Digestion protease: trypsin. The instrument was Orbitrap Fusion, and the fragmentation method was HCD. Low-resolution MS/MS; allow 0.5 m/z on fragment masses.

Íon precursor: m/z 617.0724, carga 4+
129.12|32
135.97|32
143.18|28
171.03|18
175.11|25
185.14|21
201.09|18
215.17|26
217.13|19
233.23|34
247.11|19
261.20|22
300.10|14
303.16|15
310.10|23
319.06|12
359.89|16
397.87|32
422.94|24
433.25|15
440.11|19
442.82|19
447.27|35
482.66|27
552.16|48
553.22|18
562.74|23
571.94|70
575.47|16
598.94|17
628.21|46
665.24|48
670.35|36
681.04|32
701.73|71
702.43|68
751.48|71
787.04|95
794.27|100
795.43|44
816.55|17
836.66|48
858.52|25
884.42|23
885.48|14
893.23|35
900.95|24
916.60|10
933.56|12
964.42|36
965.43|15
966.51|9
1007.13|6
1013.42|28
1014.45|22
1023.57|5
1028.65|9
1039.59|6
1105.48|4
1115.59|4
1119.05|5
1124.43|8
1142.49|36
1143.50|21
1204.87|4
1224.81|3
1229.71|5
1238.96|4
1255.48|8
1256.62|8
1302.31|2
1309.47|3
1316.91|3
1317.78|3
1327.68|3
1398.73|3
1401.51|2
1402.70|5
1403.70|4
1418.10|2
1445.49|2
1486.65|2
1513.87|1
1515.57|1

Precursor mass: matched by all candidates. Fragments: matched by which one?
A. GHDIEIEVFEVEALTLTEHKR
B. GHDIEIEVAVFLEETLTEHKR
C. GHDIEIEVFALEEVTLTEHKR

B, i.e. GHDIEIEVAVFLEETLTEHKR. Matched b and y ions: 21 for A, 28 for B and 20 for C.

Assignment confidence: almost certain
Peak annotations:
175.11: y1
303.16: y2
310.10: b3
397.87: b7^2+
440.11: y3
442.82: y7^2+
447.27: b8^2+
482.66: b9^2+
552.16: b5
553.22: b5 iso1
571.94: y9^2+
628.21: y10^2+
665.24: b6
670.35: y5
701.73: y11^2+
751.48: y12^2+
787.04: y13^2+
794.27: b7
795.43: b7 iso1
836.66: y14^2+
884.42: y7
885.48: y7 iso1
893.23: b8
900.95: y15^2+
964.42: b9
965.43: b9 iso1
1013.42: y8
1014.45: y8 iso1
1124.43: y9-18
1142.49: y9
1143.50: y9 iso1
1204.87: y20^2+
1255.48: y10
1402.70: y11
1403.70: y11 iso1